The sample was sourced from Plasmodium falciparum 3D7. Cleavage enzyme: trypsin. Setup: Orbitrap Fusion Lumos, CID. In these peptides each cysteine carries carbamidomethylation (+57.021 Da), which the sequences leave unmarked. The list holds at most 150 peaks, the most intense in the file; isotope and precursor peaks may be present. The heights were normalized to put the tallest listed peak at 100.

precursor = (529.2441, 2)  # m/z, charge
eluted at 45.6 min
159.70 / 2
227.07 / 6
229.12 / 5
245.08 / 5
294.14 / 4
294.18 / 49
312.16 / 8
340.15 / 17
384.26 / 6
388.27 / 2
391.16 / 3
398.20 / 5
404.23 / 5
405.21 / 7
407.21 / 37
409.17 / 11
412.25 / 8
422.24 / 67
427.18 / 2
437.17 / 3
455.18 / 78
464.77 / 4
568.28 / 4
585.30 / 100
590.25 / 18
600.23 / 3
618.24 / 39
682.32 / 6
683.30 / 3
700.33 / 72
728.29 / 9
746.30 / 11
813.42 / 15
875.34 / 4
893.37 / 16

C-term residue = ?
Lysine, i.e. K.

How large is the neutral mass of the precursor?
It comes to 1056.474 Da, via (m/z − 1.00728) × 2.

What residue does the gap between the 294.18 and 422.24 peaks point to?
Subtraction gives 128.06, which matches the residue mass of glutamine (Q) (128.06).

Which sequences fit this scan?
EDLDYQFK
Posterior probability: 0.99

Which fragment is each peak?
294.18 y2, 422.24 y3, 585.30 y4, 700.33 y5, 813.42 y6, 407.21 y6(2+), 245.08 b2, 404.23 y3-H2O, 405.21 y3-NH3, 568.28 y4-NH3, 682.32 y5-H2O, 683.30 y5-NH3, 398.20 y6-H2O(2+), 227.07 b2-H2O, 340.15 b3-H2O, 455.18 b4-H2O, 618.24 b5-H2O, 746.30 b6-H2O, 893.37 b7-H2O, 229.12 int(DL)

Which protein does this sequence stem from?
Serine-repeat antigen protein 6 (SERA6, Q9TY96), residues 409 to 416.

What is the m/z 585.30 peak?
m/z 585.30 is identified as y4, representing the last 4 residues (YQFK), charge 1+.

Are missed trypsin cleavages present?
The peptide contains none.

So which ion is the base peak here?
The ion observed at m/z 585.30 is y4. It represents the last 4 residues (YQFK), charge 1+.